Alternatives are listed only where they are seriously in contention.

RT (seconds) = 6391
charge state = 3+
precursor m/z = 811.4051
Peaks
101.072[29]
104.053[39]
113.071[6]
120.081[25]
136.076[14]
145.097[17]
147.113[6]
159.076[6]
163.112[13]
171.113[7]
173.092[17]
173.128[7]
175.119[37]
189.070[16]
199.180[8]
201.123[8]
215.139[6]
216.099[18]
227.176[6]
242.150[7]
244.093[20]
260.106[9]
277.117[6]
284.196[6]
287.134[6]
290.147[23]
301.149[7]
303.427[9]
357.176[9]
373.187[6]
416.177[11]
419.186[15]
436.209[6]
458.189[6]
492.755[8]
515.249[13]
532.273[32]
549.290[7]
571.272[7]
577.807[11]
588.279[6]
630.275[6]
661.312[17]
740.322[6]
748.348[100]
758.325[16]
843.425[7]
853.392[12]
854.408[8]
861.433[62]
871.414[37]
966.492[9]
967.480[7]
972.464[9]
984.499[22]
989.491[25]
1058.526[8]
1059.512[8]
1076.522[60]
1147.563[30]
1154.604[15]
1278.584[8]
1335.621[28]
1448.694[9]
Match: TAQDVDQLLLGMASQISELEDR
Match probability: 0.99
Not ruled out: none in contention
Modifications: none
Explained intensity: 85%
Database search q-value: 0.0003
Protein: NAD(P)H oxidase (H2O2-forming) (Duox2, A0A494BAW1)
Protein's organism: Mus musculus
Order taken from the database: T1-A2
Labelled peaks: {"y6+": 748.348, "y7+": 861.433, "y9+": 1076.522, "immonium M": 104.053, "b8+": 871.414, "y1+": 175.119, "y4+": 532.273, "y10+": 1147.563, "immonium Q": 101.072, "y12+": 1335.621, "y8+": 989.491, "y2+": 290.147, "b9+": 984.499, "int. QD": 244.093, "int. SQ": 216.099, "b2+": 173.092, "y5+": 661.312, "a2+": 145.097, "b7+": 758.325, "int. GM": 189.070, "y3+": 419.186, "b11+": 1154.604, "b5+": 515.249, "b8-H2O+": 853.392, "b4+": 416.177, "y8-NH3+": 972.464, "int. GMA": 260.106, "b9-H2O+": 966.492, "int. DQL": 357.176, "y13+": 1448.694, "int. LL-CO": 199.180, "y11+": 1278.584, "int. IS": 201.123, "y9-H2O+": 1058.526, "b3+": 301.149, "int. IS-CO": 173.128, "b9-NH3+": 967.480, "y7-H2O+": 843.425, "int. LG": 171.113, "int. QL": 242.150, "int. LL": 227.176, "int. ASQ": 287.134, "int. QDVD": 458.189, "b6+": 630.275, "b7-H2O+": 740.322, "int. LLG": 284.196, "int. AS": 159.076}

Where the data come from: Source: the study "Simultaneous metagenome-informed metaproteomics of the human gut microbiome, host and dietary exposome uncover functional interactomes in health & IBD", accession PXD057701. The study's record names Homo sapiens and Mus musculus. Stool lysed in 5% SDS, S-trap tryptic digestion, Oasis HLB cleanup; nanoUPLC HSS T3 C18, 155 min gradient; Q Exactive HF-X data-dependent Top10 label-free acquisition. The peptides result from digestion with trypsin. Fragmentation type: HCD.